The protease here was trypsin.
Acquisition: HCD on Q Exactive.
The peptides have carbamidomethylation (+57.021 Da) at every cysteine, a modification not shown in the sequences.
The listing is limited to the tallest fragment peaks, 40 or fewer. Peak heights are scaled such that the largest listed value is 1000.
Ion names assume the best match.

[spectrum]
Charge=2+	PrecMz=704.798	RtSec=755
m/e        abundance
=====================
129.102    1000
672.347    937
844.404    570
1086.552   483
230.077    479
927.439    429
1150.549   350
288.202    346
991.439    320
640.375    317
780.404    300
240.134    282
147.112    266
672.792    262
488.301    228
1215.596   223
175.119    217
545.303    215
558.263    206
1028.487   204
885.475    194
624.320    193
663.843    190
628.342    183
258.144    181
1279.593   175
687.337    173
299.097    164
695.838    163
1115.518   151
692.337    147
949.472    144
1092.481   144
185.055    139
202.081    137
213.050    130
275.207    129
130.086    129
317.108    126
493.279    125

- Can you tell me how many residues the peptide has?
  Residue count: 12.

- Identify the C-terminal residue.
  It is lysine (K).

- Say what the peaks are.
  y1 +K 147.11
y2 +K 275.21
y4 +M[Oxidation]A 493.28
y5 +M 624.32
y7 +GY 844.40
y8 +M[Oxidation] 991.44
y9 +T 1092.48
b2 +DN 230.08
b3 +S 317.11
y1-H2O 129.10
y1-NH3 130.09
y7-CH4SO 780.40
y8-CH4SO 927.44
y9-CH4SO 1028.49
y10-CH4SO 1115.52
b2-NH3 213.05
b3-H2O 299.10
a2 202.08

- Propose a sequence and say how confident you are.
  DNSTM[Oxidation]GYMM[Oxidation]AKK
ID confidence: 95%
Next best: DNSTM[Oxidation]GYM[Oxidation]MAKK (5%)
The site of the modification is ambiguous.

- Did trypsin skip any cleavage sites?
  The missed-cleavage count is 1, with no cut after K11.